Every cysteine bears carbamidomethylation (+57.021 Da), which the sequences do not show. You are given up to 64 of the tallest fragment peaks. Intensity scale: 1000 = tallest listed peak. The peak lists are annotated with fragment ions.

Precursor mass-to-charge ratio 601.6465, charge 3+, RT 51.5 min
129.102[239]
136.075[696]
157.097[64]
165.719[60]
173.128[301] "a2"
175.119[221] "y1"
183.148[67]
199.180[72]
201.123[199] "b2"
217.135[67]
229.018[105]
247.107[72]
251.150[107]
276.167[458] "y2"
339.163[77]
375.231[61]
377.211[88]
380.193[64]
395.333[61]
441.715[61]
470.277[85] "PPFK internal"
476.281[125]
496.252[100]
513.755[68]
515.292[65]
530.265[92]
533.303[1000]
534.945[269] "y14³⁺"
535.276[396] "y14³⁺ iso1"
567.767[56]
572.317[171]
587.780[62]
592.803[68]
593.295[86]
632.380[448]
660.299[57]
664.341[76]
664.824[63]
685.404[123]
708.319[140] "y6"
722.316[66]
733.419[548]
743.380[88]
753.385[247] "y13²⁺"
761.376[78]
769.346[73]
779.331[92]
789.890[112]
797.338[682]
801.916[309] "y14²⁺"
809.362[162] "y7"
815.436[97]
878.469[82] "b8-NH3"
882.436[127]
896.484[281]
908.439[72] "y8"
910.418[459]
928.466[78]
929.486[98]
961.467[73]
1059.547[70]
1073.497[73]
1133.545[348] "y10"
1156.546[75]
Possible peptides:
1) LSPPFKPQVTSETDTR (prob. 0.99)
Elemental formula: C79H127N21O27; Matched intensity: 30%; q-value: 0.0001; Source protein: RAC-alpha serine/threonine-protein kinase (AKT1, P31749); Position in protein: 421-436; Measured neutral mass: 1801.918 Da; Order not shown by the fragments: L1-S2, P4-K6, P7-Q8, S11-D14
Looks chimeric with: IHEDSTGGIYTVGVTTR (3+), giving b2 251.15, b3 380.19, y4 476.28, y5 533.30, y7 733.42, y8 896.48, b10 1073.50

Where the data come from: Source species: Homo sapiens. Sample details: material: frontal cortex; clinical group: Alzheimer's disease. Proteins were subjected to digestion with trypsin. These are HCD spectra acquired on Orbitrap Eclipse.